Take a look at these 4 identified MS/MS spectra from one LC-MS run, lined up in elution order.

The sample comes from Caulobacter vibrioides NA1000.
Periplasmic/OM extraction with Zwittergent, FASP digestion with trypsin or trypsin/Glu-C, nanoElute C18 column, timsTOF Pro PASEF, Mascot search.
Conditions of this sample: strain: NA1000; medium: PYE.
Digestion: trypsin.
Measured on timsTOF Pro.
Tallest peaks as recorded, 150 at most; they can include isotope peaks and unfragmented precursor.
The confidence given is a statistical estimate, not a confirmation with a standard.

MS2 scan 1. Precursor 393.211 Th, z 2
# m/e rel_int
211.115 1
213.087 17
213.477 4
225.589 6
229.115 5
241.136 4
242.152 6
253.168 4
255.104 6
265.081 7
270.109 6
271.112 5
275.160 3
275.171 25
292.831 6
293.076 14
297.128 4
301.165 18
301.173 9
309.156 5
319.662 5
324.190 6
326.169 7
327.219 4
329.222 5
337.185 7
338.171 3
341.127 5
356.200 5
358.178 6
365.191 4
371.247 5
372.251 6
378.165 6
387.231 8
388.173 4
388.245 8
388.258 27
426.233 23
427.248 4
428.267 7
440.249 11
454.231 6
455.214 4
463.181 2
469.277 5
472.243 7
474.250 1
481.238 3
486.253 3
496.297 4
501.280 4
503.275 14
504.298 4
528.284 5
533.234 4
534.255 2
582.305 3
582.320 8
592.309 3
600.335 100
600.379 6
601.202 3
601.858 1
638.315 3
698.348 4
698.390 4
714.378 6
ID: ANPDLGAK (confidence 0.99)
Stretches of unproven order: P3-D4, G6-K8
Fragment annotation: y3 = 275.171 | int PDL = 326.169 | y4 = 388.258 | int PDLGA = 454.231 | y5-NH3 = 486.253 | y6-H2O = 582.320 | y6 = 600.335 | y7 = 714.378

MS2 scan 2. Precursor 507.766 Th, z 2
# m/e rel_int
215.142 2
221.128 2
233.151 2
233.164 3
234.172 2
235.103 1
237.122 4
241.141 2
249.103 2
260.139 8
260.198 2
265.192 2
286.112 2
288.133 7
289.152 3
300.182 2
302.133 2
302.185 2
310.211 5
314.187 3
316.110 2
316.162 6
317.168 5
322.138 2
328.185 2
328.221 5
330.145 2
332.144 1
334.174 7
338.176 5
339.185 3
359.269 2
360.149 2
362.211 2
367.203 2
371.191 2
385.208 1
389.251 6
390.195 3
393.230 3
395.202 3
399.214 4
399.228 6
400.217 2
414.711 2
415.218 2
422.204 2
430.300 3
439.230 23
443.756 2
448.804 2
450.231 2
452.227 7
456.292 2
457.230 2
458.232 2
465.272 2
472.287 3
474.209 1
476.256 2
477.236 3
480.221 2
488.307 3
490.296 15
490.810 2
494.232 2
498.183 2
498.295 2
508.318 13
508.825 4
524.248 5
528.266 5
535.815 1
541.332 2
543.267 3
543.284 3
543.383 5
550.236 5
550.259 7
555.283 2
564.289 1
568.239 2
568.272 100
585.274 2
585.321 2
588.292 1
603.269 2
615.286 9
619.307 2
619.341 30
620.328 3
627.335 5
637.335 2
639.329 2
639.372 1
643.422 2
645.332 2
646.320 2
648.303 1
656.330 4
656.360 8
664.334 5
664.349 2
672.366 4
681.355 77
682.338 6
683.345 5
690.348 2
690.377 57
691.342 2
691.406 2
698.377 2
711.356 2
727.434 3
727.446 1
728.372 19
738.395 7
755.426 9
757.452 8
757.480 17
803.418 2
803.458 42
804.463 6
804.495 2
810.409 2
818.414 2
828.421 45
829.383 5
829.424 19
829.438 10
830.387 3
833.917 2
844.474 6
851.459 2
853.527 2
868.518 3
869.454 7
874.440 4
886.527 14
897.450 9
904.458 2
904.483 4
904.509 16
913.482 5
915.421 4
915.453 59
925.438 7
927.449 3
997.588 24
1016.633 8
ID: VSFIETYR (confidence 0.99)
Stretches of unproven order: Y7-R8
Fragment annotation: b3-H2O = 316.162 | b3 = 334.174 | y2 = 338.176 | y6++ = 414.711 | y3-NH3 = 422.204 | y3 = 439.230 | int SFIE = 477.236 | y4-H2O = 550.259 | y4 = 568.272 | y5-NH3 = 664.334 | y5 = 681.355 | y6-H2O = 810.409 | y6 = 828.421 | y6 M+1 = 829.424 | y7-H2O = 897.450 | y7 = 915.453
Another precursor seems to contribute: KEDVLAVLK, 2+, precursor 507.81. Ions: y2 = 260.198 | y4 = 430.300 | y5 = 543.383 | b5 = 585.321 | b6 = 656.360 | b7 = 755.426 | y7 = 757.480

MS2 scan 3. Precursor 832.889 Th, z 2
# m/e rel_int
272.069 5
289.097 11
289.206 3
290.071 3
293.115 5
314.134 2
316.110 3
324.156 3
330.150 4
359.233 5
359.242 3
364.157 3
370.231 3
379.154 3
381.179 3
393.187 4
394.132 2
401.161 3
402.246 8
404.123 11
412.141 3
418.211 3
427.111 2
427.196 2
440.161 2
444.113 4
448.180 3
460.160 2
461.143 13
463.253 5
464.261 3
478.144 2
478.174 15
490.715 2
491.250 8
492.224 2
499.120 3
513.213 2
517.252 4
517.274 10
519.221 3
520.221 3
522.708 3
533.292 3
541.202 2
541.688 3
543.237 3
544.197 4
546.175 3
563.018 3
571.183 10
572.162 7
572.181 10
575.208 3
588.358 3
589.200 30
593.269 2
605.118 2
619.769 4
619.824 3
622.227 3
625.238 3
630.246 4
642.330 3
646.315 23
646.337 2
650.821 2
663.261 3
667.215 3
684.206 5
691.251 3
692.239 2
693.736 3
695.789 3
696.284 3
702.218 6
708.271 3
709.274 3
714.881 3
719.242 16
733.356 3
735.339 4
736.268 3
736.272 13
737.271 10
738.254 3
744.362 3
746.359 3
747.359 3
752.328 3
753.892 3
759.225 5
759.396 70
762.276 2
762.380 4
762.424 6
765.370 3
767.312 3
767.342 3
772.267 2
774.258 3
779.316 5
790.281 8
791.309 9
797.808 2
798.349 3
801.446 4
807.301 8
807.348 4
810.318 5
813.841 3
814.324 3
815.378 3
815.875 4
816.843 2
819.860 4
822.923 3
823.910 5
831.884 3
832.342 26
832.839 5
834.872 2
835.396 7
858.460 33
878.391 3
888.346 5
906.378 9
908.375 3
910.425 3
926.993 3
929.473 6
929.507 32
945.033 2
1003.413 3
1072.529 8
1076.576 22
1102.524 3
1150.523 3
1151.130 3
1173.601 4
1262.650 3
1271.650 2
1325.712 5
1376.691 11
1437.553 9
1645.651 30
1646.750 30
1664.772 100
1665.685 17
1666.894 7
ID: C(+57.02)QDGQFAVLEDNLR (confidence 0.99)
Stretches of unproven order: C1-Q2, N12-R14
Fragment annotation: b2-NH3 = 272.069 | b2 = 289.097 | y3 = 402.246 | b3 = 404.123 | b4-NH3 = 444.113 | int DGQF = 448.180 | b4 = 461.143 | y4 = 517.274 | b5-H2O = 571.183 | b5 = 589.200 | y5 = 646.315 | b6-NH3 = 719.242 | b6 = 736.272 | b6 M+1 = 737.271 | y13-NH3++ = 744.362 | y6 = 759.396 | a7 = 779.316 | b7-NH3 = 790.281 | b7 = 807.301 | y7 = 858.460 | b8 = 906.378 | y8 = 929.507 | y9 = 1076.576 | y12 = 1376.691 | parent = 1664.772

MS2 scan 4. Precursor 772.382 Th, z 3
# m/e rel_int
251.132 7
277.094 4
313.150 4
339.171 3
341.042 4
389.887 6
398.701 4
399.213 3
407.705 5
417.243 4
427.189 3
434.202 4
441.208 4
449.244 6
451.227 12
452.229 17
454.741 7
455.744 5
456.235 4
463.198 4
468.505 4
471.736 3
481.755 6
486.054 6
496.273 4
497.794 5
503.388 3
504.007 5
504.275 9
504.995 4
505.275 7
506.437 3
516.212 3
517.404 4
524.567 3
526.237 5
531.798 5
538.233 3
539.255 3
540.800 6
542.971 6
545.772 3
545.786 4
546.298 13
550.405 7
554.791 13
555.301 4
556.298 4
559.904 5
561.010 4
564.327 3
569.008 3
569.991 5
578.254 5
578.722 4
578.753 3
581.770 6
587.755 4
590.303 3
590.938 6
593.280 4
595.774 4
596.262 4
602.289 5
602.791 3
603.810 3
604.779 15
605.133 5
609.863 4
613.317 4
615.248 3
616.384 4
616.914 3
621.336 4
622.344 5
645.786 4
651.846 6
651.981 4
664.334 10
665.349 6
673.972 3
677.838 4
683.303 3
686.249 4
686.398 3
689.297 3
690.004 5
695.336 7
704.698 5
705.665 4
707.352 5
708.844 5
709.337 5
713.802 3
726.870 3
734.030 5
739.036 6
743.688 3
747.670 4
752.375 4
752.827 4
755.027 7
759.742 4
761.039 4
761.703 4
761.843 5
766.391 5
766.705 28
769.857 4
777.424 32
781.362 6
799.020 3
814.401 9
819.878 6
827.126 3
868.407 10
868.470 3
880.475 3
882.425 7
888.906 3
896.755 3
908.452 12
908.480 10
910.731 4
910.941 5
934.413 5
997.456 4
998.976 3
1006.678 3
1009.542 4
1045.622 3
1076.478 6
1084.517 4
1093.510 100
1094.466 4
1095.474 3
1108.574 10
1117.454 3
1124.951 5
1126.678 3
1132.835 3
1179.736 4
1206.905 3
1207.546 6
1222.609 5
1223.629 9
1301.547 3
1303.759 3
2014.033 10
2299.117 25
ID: LGDHVAAIMVTNPNTC(+57.02)GLFER (confidence 0.99)
Stretches of unproven order: L1-A7, P13-N14, G17-L18, F19-R21
Fragment annotation: int TNP = 313.150 | int TNPN = 427.189 | y3-NH3 = 434.202 | y3 = 451.227 | b9++ = 454.741 | b10++ = 504.275 | b11-H2O++ = 545.786 | y4-H2O = 546.298 | b11++ = 554.791 | y10-NH3++ = 595.774 | y5 = 621.336 | y11-H2O++ = 645.786 | b7 = 664.334 | y12-H2O++ = 695.336 | b14-NH3++ = 708.844 | parent-H2O+++ = 766.391 | parent-NH3+++ = 766.705 | y13++ = 769.857 | b8 = 777.424 | y6 = 781.362 | y7 = 882.425 | y16-NH3++ = 888.906 | b9 = 908.452 | y9-NH3 = 1076.478 | y9 = 1093.510 | b11 = 1108.574 | y10 = 1207.546 | b12 = 1222.609